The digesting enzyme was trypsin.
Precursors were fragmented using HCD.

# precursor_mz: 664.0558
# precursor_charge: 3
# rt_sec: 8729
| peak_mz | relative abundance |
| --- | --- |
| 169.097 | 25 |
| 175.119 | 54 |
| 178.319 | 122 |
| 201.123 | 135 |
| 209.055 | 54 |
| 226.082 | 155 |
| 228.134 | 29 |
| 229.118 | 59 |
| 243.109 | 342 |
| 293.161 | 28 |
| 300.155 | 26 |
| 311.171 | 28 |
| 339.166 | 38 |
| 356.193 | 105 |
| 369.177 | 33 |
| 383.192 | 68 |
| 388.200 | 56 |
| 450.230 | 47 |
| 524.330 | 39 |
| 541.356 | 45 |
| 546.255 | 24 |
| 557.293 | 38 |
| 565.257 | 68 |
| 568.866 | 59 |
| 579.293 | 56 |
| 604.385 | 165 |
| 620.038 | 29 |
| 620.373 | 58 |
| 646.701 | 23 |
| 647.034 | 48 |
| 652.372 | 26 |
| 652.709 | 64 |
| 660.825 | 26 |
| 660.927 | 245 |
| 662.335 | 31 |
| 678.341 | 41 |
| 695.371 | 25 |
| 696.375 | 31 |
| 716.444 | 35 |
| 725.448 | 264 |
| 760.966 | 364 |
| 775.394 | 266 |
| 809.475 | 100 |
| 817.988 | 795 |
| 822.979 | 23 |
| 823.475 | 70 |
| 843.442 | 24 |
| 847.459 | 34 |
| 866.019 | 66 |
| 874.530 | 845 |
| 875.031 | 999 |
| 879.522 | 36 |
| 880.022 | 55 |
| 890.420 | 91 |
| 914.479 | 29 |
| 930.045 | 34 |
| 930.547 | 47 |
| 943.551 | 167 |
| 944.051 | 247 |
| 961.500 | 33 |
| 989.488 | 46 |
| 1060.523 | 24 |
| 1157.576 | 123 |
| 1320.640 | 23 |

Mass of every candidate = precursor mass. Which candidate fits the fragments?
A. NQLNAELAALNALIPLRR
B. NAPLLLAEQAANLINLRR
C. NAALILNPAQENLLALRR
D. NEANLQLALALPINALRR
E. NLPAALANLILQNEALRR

A

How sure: confident
Labelled peaks:
y16²⁺+i 875.031
y16²⁺ 874.530
y15²⁺ 817.988
y14²⁺ 760.966
b2 243.109
y13²⁺ 725.448
y12²⁺ 660.927
y11²⁺ 604.385
b2-NH3 226.082
b3 356.193
y15-NH3²⁺ 809.475
y16-NH3²⁺ 866.019
y10²⁺ 568.866
y1 175.119
y17-NH3²⁺+i 930.547
y4 541.356
y4-NH3 524.330
b3-NH3 339.166
y13-H2O²⁺ 716.444
y17-NH3²⁺ 930.045
LN internal 228.134